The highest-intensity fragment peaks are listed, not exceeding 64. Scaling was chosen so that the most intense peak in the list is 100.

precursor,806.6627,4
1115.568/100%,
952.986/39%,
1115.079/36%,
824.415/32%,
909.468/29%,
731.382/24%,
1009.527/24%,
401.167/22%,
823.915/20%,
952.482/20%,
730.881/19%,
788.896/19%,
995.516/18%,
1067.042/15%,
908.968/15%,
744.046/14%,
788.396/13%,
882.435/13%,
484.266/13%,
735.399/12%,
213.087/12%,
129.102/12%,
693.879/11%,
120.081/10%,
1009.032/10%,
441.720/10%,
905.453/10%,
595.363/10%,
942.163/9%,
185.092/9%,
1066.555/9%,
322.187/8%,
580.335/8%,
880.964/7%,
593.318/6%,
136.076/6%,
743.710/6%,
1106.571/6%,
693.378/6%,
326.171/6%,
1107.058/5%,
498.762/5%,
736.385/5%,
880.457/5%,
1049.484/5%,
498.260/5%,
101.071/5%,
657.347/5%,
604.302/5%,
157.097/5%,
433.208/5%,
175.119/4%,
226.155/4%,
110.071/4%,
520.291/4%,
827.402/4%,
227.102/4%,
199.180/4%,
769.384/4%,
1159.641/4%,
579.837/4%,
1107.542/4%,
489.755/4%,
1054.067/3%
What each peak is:
175.12  y1 +R
593.32  y11^2
657.35  y12^2 +Q
730.88  y13^2 +F
788.40  y14^2 +D
823.92  y15^2 +A
880.46  y16^2 +L
908.97  y17^2 +G
952.48  y18^2 +S
1009.03  y19^2 +L
743.71  y21^3 +PD
185.09  b2 +PS
401.17  b4 +TD
882.44  b8
441.72  b8^2
995.52  b9 +I
498.26  b9^2
604.30  b11^2 +PD
433.21  b8-NH3^2
157.10  a2
213.09  DP internal
226.16  PK internal
326.17  IPD internal
101.07  Imm-Q
120.08  Imm-F
498.76  b9^2 isotope
731.38  y13^2 isotope
744.05  y21^3 isotope
788.90  y14^2 isotope
824.42  y15^2 isotope
880.96  y16^2 isotope
909.47  y17^2 isotope
952.99  y18^2 isotope
1009.53  y19^2 isotope
Possible sequences: {"PSTDPKQQIPDLSGLADFQFGPAWARPGAR": 0.99}
Elemental formula: C145H219N41O43
Monoisotopic mass: 3222.6210 Da
Precursor mass error: +0.2 ppm
Matched intensity: 58%
Bonds covered: 14 of 29
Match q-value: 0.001
Protein's organism: Akkermansia muciniphila
Termini: one end was not made by the enzyme
Order taken from the database: P1-S2, T3-D4, P5-Q8, P10-D11, F20-A29

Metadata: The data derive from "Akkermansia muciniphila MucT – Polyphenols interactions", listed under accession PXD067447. Material from Akkermansia muciniphila ATCC BAA-835 was analysed. Conditions of this sample: strain: MucT (ATCC BAA-835); material: cells; medium: basal medium; treatment: vehicle control; time: 21 h. Digested with trypsin. For these measurements the instrument was Orbitrap Exploris 480 and fragmentation was done by HCD.